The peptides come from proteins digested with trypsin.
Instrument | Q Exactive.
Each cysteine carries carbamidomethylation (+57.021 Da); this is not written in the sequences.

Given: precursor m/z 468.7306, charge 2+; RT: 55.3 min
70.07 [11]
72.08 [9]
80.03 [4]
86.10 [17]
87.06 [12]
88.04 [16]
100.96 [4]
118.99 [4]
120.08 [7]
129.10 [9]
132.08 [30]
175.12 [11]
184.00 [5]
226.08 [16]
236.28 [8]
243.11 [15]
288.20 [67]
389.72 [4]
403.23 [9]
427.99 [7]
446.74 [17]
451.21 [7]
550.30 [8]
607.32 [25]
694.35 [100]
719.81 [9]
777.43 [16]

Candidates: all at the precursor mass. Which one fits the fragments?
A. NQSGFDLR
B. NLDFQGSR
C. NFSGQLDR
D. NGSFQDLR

Answer: A

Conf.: 0.99
Assignments:
Imm-L/I	86.10
a1	87.06
Imm-D	88.04
Imm-F	120.08
y1	175.12
b2-NH3	226.08
b2	243.11
y2	288.20
y3	403.23
y4	550.30
y5	607.32
y6	694.35